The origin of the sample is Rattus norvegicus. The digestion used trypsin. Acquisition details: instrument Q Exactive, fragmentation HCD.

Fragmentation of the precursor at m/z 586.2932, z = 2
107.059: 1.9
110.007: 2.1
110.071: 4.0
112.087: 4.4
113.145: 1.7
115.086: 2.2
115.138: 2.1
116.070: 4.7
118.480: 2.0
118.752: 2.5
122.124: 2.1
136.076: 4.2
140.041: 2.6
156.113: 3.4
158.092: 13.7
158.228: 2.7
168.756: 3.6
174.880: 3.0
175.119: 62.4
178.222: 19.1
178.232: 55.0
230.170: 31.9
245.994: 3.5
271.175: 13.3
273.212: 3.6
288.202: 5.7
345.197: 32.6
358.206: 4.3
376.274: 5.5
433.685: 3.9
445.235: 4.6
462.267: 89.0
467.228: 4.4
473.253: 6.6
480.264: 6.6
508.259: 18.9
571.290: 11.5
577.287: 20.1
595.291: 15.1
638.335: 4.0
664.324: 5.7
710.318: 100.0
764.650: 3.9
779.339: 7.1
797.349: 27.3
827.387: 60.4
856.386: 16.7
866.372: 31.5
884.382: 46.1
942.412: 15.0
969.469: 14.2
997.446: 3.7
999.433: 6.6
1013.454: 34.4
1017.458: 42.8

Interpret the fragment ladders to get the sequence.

The uncharged mass of the precursor at m/z 586.2932 (2+) is 1170.572 Da.

Here is the y series, read from the C-terminus and starting from water plus a proton (19.018):
y1 175.119: +156.101 = R
y2 288.202: +113.083 = L/I
y4 462.267: +174.065 = possibly S + S
y5 577.287: +115.020 = D
y6 664.324: +87.037 = S
y7 827.387: +163.063 = Y
Taking the last y ion from MH+ leaves 344.19 = D with the terminal +229.16

Take a proton (1.007) as the start and read the b series from the N-terminus:
b1 345.197: +344.190 = D with the terminal +229.16
b2 508.259: +163.062 = Y
b3 595.291: +87.032 = S
b4 710.318: +115.027 = D
b5 797.349: +87.031 = S
b6 884.382: +87.033 = S
(MH+ - H2O) less the final b ion: 269.19 = a gap (could be L/I + R, in either order)

Peptide: (+229.16)-DYSDSSLR | calculated mass: 1170.572 Da. The ladders do not distinguish L from I.

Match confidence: near certain
Matched peaks: Imm-R-NH3 (112.09), Imm-Y (136.08), y1-NH3 (158.09), y1 (175.12), whole tag (230.17), y2-NH3 (271.18), y2 (288.20), b1 (345.20), y3-NH3 (358.21), y4-NH3 (445.24), y4 (462.27), a2 (480.26), b2 (508.26), y5 (577.29), b3 (595.29), y6 (664.32), b4 (710.32), b5-H2O (779.34), b5 (797.35), y7 (827.39), a6 (856.39), b6-H2O (866.37), b6 (884.38)